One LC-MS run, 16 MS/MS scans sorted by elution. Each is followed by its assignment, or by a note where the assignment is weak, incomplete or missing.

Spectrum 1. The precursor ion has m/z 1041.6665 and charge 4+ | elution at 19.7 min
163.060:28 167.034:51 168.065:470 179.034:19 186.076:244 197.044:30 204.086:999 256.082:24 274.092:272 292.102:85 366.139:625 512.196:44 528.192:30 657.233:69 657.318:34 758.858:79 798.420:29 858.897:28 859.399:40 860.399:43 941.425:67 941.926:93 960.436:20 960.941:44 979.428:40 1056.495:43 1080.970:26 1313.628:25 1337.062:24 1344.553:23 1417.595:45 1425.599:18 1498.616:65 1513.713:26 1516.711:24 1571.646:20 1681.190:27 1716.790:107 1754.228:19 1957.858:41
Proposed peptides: none found

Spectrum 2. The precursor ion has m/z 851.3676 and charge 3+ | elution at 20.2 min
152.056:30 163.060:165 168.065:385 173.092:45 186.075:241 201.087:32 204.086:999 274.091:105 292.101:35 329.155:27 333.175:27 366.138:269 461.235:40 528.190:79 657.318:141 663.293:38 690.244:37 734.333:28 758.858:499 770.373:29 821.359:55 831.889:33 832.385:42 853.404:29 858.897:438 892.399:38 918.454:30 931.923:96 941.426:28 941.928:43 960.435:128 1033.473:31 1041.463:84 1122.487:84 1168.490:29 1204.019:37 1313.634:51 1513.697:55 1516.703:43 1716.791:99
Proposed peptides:
- AEPPLNASASDQGEK plus an N-glycan near 1038 Da; its composition is open: 90%
Peaks accounted for:
152.056 30 none
163.060 165 none
168.065 385 ox HexNAc-2H2O
173.092 45 a2
186.075 241 ox HexNAc-H2O
201.087 32 b2
204.086 999 ox HexNAc
274.091 105 none
292.101 35 none
329.155 27 none
333.175 27 y3
366.138 269 ox HexHexNAc
461.235 40 y4
528.190 79 ox Hex2HexNAc
657.318 141 y13^2
663.293 38 y6
690.244 37 none
734.333 28 y7
758.858 499 none
770.373 29 none
821.359 55 y8
831.889 33 none
832.385 42 none
853.404 29 none
858.897 438 Y1^2
892.399 38 y9
918.454 30 none
931.923 96 Y1+Fuc^2
941.426 28 none
941.928 43 none
960.435 128 Y2^2
1033.473 31 Y2+Fuc^2
1041.463 84 Y3^2
1122.487 84 Y4^2
1168.490 29 none
1204.019 37 none
1313.634 51 y13
1513.697 55 Y0
1516.703 43 none
1716.791 99 Y1

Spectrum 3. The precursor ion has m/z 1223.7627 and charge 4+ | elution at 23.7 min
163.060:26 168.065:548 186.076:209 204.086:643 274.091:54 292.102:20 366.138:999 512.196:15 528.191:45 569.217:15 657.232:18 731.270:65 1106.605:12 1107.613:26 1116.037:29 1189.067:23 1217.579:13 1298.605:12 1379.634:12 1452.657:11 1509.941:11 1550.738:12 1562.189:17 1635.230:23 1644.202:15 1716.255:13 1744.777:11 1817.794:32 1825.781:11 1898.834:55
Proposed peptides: unassigned

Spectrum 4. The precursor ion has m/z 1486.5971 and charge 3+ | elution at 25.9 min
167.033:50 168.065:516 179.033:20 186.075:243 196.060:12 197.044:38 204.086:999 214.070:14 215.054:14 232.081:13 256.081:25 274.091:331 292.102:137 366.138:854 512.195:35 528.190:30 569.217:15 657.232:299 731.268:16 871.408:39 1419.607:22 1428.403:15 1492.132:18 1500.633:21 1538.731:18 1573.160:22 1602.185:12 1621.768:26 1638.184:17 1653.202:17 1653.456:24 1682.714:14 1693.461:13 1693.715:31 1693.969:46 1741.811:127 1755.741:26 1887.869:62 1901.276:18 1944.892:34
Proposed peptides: unidentified

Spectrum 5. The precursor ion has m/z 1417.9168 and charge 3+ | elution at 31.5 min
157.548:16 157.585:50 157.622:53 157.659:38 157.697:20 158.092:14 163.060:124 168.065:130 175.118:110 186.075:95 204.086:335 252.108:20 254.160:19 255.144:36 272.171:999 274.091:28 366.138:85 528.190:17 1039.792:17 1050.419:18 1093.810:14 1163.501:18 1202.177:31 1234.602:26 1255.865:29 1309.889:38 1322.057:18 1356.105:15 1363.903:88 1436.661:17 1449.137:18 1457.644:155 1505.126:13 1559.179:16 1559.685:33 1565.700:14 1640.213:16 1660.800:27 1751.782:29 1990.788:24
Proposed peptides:
- HNNDTQHIWESDSNEFSVIADPR with an N-glycan of about 1541 Da, composition not settled: 90%
Peaks accounted for:
157.548 16 none
157.585 50 none
157.622 53 none
157.659 38 none
157.697 20 none
158.092 14 y1-17
163.060 124 none
168.065 130 ox HexNAc-2H2O
175.118 110 y1
186.075 95 ox HexNAc-H2O
204.086 335 ox HexNAc
252.108 20 b2
254.160 19 y2-18
255.144 36 y2-17
272.171 999 y2
274.091 28 none
366.138 85 ox HexHexNAc
528.190 17 ox Hex2HexNAc
1039.792 17 Y2^3
1050.419 18 none
1093.810 14 Y3^3
1163.501 18 none
1202.177 31 none
1234.602 26 y11
1255.865 29 none
1309.889 38 none
1322.057 18 none
1356.105 15 Y0^2
1363.903 88 none
1436.661 17 y13
1449.137 18 none
1457.644 155 Y1^2
1505.126 13 none
1559.179 16 Y2^2
1559.685 33 Y2^2 13C
1565.700 14 y14
1640.213 16 Y3^2
1660.800 27 none
1751.782 29 y15
1990.788 24 none

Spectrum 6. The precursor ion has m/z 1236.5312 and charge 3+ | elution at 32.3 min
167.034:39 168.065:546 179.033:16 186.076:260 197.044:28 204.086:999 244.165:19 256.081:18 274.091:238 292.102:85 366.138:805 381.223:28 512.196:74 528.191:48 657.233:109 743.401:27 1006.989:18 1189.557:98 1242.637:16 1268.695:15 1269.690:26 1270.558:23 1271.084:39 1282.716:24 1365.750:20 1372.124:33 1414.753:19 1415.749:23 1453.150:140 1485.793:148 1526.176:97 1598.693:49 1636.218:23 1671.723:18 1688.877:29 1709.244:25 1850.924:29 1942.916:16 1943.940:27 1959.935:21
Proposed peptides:
- AEFN(+2424.87)ITLIHPK: 90%
Peaks accounted for:
167.034 39 none
168.065 546 ox HexNAc-2H2O
179.033 16 none
186.076 260 ox HexNAc-H2O
197.044 28 none
204.086 999 ox HexNAc
244.165 19 y2
256.081 18 none
274.091 238 ox NeuAc-H2O
292.102 85 ox NeuAc
366.138 805 ox HexHexNAc
381.223 28 y3
512.196 74 ox HexHexNAcFuc
528.191 48 ox Hex2HexNAc
657.233 109 ox HexHexNAcNeuAc
743.401 27 Y1^2
1006.989 18 Y4^2
1189.557 98 none
1242.637 16 none
1268.695 15 none
1269.690 26 none
1270.558 23 none
1271.084 39 none
1282.716 24 Y0
1365.750 20 none
1372.124 33 none
1414.753 19 none
1415.749 23 none
1453.150 140 none
1485.793 148 Y1
1526.176 97 none
1598.693 49 none
1636.218 23 none
1671.723 18 none
1688.877 29 Y2
1709.244 25 none
1850.924 29 Y3
1942.916 16 none
1943.940 27 none
1959.935 21 none

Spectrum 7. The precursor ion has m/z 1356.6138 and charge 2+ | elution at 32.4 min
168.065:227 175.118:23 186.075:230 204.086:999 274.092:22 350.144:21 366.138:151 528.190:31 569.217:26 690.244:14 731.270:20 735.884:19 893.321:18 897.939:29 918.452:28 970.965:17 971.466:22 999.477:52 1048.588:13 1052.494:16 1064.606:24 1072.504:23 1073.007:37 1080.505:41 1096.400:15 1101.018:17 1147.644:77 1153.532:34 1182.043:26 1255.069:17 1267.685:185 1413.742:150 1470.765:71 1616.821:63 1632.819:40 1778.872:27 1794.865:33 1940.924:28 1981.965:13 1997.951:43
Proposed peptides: no reliable match

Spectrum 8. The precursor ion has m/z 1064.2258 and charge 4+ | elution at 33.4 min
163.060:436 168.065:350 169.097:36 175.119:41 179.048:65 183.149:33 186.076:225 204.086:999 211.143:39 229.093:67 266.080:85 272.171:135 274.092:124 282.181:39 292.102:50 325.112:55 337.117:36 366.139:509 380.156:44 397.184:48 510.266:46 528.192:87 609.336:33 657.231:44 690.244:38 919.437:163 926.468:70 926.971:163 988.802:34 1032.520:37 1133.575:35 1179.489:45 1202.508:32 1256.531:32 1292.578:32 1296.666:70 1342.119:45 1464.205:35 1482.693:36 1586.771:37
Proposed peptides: not identified

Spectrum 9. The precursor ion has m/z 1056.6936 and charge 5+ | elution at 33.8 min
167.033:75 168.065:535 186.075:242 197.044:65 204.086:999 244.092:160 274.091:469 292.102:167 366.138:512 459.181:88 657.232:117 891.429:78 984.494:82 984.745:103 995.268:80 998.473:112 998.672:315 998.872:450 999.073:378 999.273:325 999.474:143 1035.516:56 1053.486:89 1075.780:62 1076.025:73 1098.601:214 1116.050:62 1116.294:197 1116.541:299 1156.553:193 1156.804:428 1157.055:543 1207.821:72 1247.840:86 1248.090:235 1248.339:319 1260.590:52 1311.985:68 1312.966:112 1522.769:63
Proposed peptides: unknown

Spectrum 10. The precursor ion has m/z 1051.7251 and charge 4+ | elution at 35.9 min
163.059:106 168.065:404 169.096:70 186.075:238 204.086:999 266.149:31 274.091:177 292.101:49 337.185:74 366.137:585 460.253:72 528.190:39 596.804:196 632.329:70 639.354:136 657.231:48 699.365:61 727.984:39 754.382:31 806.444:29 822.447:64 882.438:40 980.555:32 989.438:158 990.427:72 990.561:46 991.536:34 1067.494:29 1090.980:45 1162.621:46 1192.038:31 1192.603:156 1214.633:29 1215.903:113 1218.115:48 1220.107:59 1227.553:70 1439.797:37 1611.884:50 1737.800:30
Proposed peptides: no peptide assigned

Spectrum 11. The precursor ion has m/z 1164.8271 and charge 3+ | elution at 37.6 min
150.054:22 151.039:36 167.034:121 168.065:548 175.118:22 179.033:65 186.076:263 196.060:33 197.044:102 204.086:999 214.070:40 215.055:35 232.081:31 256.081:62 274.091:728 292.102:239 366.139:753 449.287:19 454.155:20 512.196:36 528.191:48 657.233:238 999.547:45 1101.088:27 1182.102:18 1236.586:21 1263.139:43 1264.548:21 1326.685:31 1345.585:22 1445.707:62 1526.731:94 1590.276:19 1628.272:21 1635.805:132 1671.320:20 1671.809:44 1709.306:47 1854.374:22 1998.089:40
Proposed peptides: unidentified

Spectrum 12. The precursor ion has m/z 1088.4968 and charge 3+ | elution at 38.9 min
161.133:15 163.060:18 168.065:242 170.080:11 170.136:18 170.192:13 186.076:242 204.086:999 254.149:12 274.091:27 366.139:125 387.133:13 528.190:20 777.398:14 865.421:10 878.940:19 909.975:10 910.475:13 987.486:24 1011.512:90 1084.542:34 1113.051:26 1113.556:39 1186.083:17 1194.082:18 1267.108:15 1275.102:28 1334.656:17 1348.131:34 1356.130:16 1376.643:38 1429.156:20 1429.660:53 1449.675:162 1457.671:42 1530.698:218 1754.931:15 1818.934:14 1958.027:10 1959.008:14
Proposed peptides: unknown

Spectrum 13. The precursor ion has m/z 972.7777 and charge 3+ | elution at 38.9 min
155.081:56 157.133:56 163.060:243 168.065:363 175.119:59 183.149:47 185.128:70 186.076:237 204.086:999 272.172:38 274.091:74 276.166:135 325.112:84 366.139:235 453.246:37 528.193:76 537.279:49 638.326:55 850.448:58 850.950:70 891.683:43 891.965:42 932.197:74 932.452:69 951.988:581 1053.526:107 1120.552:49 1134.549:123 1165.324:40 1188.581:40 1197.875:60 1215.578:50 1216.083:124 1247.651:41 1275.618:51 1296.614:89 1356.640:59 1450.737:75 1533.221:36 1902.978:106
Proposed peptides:
- GPLANPIWNVTGFTGR plus an N-glycan near 1216 Da; its composition is open: 90%
Peaks accounted for:
155.081 56 b2
157.133 56 internal LA-28
163.060 243 none
168.065 363 ox HexNAc-2H2O
175.119 59 y1
183.149 47 none
185.128 70 internal LA
186.076 237 ox HexNAc-H2O
204.086 999 ox HexNAc
272.172 38 none
274.091 74 none
276.166 135 none
325.112 84 none
366.139 235 ox HexHexNAc
453.246 37 b5
528.193 76 ox Hex2HexNAc
537.279 49 y5
638.326 55 y6
850.448 58 Y0^2
850.950 70 Y0^2 13C
891.683 43 none
891.965 42 none
932.197 74 none
932.452 69 none
951.988 581 Y1^2
1053.526 107 Y2^2
1120.552 49 none
1134.549 123 Y3^2
1165.324 40 none
1188.581 40 none
1197.875 60 none
1215.578 50 Y4^2
1216.083 124 Y4^2 13C
1247.651 41 y11
1275.618 51 none
1296.614 89 Y5^2
1356.640 59 none
1450.737 75 b14-18
1533.221 36 none
1902.978 106 Y1

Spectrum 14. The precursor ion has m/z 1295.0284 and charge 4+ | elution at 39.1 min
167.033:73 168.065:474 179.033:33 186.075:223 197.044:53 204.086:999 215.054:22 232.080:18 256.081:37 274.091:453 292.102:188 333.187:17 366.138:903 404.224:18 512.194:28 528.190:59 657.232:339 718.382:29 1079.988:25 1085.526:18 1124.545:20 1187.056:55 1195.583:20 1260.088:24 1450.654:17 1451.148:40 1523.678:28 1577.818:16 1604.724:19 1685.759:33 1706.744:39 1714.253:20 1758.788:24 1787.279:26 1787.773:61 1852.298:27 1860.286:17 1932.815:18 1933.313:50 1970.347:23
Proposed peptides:
- ITPNNN(+3007.06)GTYAC(+57.02)FVSNLATGR: 90%
Peaks accounted for:
167.033 73 none
168.065 474 ox HexNAc-2H2O
179.033 33 none
186.075 223 ox HexNAc-H2O
197.044 53 none
204.086 999 ox HexNAc
215.054 22 none
232.080 18 none
256.081 37 none
274.091 453 ox NeuAc-H2O
292.102 188 ox NeuAc
333.187 17 y3
366.138 903 ox HexHexNAc
404.224 18 y4
512.194 28 ox HexHexNAcFuc
528.190 59 ox Hex2HexNAc
657.232 339 ox HexHexNAcNeuAc
718.382 29 y7
1079.988 25 none
1085.526 18 Y0^2
1124.545 20 y10
1187.056 55 Y1^2
1195.583 20 y11
1260.088 24 Y1+Fuc^2
1450.654 17 Y4^2
1451.148 40 Y4^2 13C
1523.678 28 none
1577.818 16 none
1604.724 19 none
1685.759 33 none
1706.744 39 none
1714.253 20 none
1758.788 24 none
1787.279 26 none
1787.773 61 none
1852.298 27 none
1860.286 17 none
1932.815 18 none
1933.313 50 none
1970.347 23 none

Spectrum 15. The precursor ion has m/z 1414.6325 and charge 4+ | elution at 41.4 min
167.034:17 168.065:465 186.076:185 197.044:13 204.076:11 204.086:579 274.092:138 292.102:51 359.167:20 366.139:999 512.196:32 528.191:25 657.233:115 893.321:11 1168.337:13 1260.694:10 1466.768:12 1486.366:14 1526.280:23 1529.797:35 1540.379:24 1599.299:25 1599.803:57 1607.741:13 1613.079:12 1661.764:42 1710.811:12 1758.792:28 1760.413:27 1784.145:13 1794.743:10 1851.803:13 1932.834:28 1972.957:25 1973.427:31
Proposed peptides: unknown

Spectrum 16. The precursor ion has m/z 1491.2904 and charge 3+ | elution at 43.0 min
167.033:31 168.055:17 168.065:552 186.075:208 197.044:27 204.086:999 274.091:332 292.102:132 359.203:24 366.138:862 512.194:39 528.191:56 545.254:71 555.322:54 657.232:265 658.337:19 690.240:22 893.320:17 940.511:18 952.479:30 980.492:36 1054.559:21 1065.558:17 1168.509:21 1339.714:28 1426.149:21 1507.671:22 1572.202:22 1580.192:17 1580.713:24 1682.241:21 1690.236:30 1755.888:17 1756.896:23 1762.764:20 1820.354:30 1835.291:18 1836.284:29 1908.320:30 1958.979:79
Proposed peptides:
- YLGN(+2715.96)ATAIFFLPDEGK: 90%
Peaks accounted for:
167.033 31 none
168.055 17 none
168.065 552 ox HexNAc-2H2O
186.075 208 ox HexNAc-H2O
197.044 27 none
204.086 999 ox HexNAc
274.091 332 ox NeuAc-H2O
292.102 132 ox NeuAc
359.203 24 none
366.138 862 ox HexHexNAc
512.194 39 ox HexHexNAcFuc
528.191 56 ox Hex2HexNAc
545.254 71 y5
555.322 54 none
657.232 265 ox HexHexNAcNeuAc
658.337 19 y6
690.240 22 none
893.320 17 none
940.511 18 none
952.479 30 y8
980.492 36 none
1054.559 21 none
1065.558 17 y9
1168.509 21 none
1339.714 28 none
1426.149 21 none
1507.671 22 none
1572.202 22 none
1580.192 17 none
1580.713 24 none
1682.241 21 none
1690.236 30 none
1755.888 17 Y0
1756.896 23 Y0 13C
1762.764 20 none
1820.354 30 none
1835.291 18 none
1836.284 29 none
1908.320 30 none
1958.979 79 Y1

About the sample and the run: Enzymatic digestion was performed using trypsin. These are HCD spectra.